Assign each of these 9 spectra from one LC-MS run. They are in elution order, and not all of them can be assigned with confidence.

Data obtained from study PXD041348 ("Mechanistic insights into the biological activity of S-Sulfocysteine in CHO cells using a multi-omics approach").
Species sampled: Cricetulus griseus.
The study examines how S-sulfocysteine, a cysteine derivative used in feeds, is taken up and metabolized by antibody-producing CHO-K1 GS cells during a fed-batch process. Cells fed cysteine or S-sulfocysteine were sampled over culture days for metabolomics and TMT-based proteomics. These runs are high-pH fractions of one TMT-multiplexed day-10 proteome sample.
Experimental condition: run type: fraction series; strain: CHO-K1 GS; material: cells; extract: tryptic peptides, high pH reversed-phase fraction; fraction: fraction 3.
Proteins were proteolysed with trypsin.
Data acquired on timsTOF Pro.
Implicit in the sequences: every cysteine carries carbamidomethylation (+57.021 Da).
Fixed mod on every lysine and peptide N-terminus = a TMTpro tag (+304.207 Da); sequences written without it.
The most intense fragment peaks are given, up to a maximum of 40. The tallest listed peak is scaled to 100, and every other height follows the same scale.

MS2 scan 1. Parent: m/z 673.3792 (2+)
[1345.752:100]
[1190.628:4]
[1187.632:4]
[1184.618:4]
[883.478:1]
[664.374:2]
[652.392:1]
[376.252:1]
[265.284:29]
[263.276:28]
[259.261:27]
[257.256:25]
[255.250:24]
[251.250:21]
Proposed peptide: ASSGSSGGK
Confidence: probable, 90%
Other candidates: none close
Calculated mass: 1344.7494 Da
Precursor error: -4.2 ppm
Peak annotations:
376.25 → b1
652.39 → y4
664.37 → p-H2O 2+
883.48 → y7
1345.75 → p

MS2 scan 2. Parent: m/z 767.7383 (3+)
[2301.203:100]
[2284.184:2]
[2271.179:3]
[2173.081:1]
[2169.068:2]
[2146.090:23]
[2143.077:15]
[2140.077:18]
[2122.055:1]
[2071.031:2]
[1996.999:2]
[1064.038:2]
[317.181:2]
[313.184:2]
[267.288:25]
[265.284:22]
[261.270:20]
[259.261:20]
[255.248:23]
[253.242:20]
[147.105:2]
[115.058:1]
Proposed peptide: LLTEIHGGAGGSSSGRAEAAR
Confidence: uncertain, 50%
Other candidates: TRMGGEKDWPLSCR, outside chance, 15%; SQWERPSGGSSVGGSSK, outside chance, 10%
More than one sequence is compatible with the scan.
Peak annotations (first sequence): none

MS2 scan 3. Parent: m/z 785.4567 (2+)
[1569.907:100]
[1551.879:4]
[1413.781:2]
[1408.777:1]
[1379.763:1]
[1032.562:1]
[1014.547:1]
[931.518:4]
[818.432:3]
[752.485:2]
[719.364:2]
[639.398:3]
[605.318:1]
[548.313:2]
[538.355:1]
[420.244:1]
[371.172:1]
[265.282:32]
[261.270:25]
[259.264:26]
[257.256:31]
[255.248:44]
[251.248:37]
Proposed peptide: DQGNVLTSK
Confidence: probable, 90%
Other candidates: none close
Calculated mass: 1568.9019 Da
Precursor error: -2.0 ppm
Peak annotations:
420.24 → b1
538.36 → y2
605.32 → b3
639.40 → y3
719.36 → b4
752.49 → y4
818.43 → b5
931.52 → b6
1014.55 → b7-H2O
1032.56 → b7
1569.91 → p

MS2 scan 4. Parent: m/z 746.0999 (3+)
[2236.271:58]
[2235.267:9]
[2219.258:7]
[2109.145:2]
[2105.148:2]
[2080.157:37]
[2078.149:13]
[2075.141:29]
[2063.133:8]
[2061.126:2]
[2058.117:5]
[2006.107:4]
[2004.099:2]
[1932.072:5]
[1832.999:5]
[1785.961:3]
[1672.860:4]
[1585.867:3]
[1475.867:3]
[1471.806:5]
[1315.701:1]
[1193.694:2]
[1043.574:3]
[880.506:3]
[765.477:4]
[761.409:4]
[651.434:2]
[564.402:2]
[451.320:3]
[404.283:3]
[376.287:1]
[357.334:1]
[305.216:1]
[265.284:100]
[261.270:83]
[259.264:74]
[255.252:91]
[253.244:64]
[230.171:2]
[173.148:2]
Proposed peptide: VNQDKYDNSLK
Confidence: probable, 90%
Other candidates: none close
Calculated mass: 2235.2681 Da
Precursor error: +4.4 ppm
Peak annotations:
305.22 → tag ion
376.29 → a1
404.28 → b1
451.32 → y1
564.40 → y2
651.43 → y3
761.41 → b4
765.48 → y4
880.51 → y5
1043.57 → y6
1471.81 → b7
1475.87 → y7
1672.86 → b9
1785.96 → b10
1833.00 → y10
2236.27 → p

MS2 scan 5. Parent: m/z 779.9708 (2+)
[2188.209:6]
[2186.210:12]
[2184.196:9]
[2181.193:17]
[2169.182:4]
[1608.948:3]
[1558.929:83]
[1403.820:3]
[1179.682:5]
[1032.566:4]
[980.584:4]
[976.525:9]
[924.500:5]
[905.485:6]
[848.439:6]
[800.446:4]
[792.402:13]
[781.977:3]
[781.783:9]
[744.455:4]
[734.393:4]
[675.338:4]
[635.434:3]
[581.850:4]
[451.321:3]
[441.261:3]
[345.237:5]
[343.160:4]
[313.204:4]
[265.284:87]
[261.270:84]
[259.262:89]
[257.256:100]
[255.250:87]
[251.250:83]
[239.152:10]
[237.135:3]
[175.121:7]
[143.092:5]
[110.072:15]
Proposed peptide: no reliable match

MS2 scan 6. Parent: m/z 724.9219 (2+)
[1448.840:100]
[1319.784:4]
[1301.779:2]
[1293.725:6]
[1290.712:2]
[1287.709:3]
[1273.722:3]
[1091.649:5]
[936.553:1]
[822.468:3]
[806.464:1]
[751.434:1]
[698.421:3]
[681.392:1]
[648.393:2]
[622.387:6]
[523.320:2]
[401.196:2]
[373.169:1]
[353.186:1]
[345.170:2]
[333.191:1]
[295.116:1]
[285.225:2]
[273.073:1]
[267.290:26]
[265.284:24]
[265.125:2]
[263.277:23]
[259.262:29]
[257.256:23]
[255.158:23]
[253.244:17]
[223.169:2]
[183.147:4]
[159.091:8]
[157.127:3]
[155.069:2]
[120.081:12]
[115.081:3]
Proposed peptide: GIFEALRPLE
Confidence: favoured, 80%
Other candidates: none close
Peak annotations:
120.08 → imm(F)
622.39 → b3
681.39 → y6-NH3
698.42 → y6
751.43 → b4
822.47 → b5
1091.65 → b7
1301.78 → b9
1448.84 → p

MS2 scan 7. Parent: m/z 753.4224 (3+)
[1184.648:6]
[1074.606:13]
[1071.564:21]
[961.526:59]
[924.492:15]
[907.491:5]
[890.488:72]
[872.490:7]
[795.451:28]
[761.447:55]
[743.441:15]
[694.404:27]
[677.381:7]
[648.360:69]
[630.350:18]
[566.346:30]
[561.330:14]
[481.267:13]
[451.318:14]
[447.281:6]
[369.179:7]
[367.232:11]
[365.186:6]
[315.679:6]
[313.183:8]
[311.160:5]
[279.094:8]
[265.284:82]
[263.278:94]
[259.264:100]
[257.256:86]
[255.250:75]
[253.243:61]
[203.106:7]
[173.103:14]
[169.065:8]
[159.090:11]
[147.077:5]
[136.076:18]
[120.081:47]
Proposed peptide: AANSLEALIFETQDK
Confidence: favoured, 75%
Other candidates: none close
Peak annotations:
120.08 → imm(F)
451.32 → y1
561.33 → b3
566.35 → y2
630.35 → b4-H2O
648.36 → b4
677.38 → y3-NH3
694.40 → y3
743.44 → b5-H2O
761.45 → b5
795.45 → y4
890.49 → b6
924.49 → y5
961.53 → b7
1071.56 → y6
1074.61 → b8
1184.65 → y7

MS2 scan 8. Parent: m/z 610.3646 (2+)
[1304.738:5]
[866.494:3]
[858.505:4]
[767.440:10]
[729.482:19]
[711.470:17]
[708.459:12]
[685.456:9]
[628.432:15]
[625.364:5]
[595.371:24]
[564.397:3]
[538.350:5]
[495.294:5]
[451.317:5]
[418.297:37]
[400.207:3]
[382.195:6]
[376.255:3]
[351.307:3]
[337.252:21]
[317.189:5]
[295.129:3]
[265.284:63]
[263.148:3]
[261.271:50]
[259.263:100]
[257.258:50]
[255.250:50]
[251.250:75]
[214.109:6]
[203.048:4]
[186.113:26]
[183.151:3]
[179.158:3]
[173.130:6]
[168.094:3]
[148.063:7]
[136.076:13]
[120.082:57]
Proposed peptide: LPLTPVFE
Confidence: secure, 98%
Other candidates: none close
Calculated mass: 1218.7185 Da
Precursor error: -3.1 ppm
Peak annotations:
120.08 → imm(F)
148.06 → y1
295.13 → y2
418.30 → b1
628.43 → b3
711.47 → b4-H2O
729.48 → b4

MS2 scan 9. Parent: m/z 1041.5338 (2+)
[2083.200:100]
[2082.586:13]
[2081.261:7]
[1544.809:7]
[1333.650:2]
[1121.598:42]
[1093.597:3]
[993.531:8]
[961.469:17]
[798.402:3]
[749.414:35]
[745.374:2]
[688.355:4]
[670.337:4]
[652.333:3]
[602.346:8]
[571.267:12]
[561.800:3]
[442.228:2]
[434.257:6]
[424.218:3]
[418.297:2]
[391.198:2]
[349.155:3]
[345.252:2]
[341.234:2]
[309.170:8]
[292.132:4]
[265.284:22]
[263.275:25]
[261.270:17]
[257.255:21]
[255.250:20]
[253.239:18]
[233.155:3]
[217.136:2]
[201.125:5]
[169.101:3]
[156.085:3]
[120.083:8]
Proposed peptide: EPAFPFQPGSTVEVCI
Confidence: probable, 90%
Other candidates: none close
Calculated mass: 2081.0464 Da
Precursor error: +3.2 ppm
Peak annotations:
120.08 → imm(F)
292.13 → y2
391.20 → y3
434.26 → b1
442.23 → PGSTV internal
571.27 → PGSTVE internal
602.35 → b3
749.41 → b4
961.47 → y9
993.53 → b6
1093.60 → a7
1121.60 → b7
1333.65 → y12
1544.81 → b12-H2O